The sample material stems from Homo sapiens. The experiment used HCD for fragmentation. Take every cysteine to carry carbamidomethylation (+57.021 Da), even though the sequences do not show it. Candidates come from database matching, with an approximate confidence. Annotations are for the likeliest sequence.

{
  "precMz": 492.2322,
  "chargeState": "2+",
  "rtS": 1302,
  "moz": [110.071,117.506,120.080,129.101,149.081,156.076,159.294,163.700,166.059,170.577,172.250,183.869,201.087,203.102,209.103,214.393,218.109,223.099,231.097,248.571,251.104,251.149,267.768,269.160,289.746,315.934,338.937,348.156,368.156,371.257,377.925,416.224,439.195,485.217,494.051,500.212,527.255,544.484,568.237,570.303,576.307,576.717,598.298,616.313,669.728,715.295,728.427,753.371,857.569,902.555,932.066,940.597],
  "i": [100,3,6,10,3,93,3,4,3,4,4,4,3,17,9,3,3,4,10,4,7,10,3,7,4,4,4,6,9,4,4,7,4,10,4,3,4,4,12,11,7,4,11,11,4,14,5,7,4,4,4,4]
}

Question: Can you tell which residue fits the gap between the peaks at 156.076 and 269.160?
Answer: A difference of 113.084 is observed; it matches leucine or isoleucine (L/I), residue mass 113.084.

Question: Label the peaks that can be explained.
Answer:
110.07,immonium H
120.08,immonium F
156.08,y1
201.09,int(AE)
203.10,a2
209.10,int(HA)
231.10,b2
251.15,y2-H2O
269.16,y2
348.16,int(AEF)
368.16,b3
416.22,y3
439.20,b4
485.22,int(HAEF)
527.26,y4-H2O
568.24,b5
598.30,y5-H2O
616.31,y5
715.30,b6
753.37,y6

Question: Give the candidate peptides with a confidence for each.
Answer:
1) TEHAEFLH - 99%

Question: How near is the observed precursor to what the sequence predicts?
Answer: Referenced to the computed m/z of 492.2327, the error is -1.0 ppm.